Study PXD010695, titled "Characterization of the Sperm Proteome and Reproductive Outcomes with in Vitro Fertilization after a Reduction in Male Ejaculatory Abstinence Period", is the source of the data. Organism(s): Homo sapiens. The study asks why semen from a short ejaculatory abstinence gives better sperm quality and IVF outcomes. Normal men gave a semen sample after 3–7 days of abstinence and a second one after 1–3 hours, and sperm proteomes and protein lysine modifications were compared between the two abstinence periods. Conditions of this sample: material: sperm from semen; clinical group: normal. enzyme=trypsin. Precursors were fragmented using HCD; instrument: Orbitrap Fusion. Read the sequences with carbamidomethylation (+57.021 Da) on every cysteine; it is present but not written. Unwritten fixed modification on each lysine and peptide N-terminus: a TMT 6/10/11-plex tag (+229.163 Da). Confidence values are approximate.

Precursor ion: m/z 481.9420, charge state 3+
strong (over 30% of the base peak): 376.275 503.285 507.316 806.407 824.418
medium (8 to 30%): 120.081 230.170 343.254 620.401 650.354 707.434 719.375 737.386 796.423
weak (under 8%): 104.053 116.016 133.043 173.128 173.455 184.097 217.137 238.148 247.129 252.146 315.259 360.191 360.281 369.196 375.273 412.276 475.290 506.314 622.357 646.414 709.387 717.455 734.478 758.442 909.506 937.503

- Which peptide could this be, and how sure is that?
  - ICFSSIMK: 99%

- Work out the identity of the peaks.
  {"104.053": "Imm-M", "120.081": "Imm-F", "133.043": "Imm-C(cam)", "230.170": "tag ion", "315.259": "a1+", "343.254": "b1+", "376.275": "y1+", "475.290": "a2+", "503.285": "b2+", "507.316": "y2+", "620.401": "y3+", "622.357": "a3+", "650.354": "b3+", "707.434": "y4+", "709.387": "a4+", "719.375": "b4-H2O+", "737.386": "b4+", "796.423": "a5+", "806.407": "b5-H2O+", "824.418": "b5+", "909.506": "a6+", "937.503": "b6+"}

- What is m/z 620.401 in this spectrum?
  m/z 620.401 is labelled y3+, which refers to the last 3 residues (IMK), charge 1+.

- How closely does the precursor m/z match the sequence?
  A theoretical m/z of 481.9417 puts the error at +0.7 ppm.

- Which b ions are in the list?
  b1, b2, b3, b4, b5 and b6.